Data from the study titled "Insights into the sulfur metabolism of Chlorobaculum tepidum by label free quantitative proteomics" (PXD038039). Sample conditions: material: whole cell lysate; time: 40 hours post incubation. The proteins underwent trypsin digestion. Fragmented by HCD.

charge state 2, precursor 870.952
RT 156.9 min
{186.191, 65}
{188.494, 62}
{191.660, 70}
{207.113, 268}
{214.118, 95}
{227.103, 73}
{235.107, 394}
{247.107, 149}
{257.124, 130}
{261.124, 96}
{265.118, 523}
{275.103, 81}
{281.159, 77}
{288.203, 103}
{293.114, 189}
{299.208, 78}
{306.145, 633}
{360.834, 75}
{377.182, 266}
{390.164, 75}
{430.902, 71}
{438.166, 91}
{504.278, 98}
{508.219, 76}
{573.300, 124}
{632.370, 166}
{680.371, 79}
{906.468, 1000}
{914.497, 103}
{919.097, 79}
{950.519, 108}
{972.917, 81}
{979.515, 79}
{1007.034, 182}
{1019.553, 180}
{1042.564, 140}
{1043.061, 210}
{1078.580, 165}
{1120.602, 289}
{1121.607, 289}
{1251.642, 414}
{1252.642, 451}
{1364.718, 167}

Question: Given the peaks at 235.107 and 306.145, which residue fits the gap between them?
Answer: The step is 71.038; alanine (A) has residue mass 71.037 and matches it.

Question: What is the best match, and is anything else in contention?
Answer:
1. YAAAIMTLPEYAASLR - very high, 99%

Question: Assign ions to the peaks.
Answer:
| m/z | ion |
|---|---|
| 906.468 | y8 |
| 306.145 | b3 |
| 265.118 | internal EY-CO |
| 1252.642 | y11 iso1 |
| 1251.642 | y11 |
| 235.107 | b2 |
| 1121.607 | y10 iso1 |
| 1120.602 | y10 |
| 207.113 | a2 |
| 377.182 | b4 |
| 293.114 | internal EY |
| 1019.553 | y9 |
| 1364.718 | y12 |
| 288.203 | y2 |
| 214.118 | internal AAA |
| 275.103 | internal EY-H2O |
| 680.371 | y6 |
| 390.164 | internal PEY |
| 227.103 | internal PE |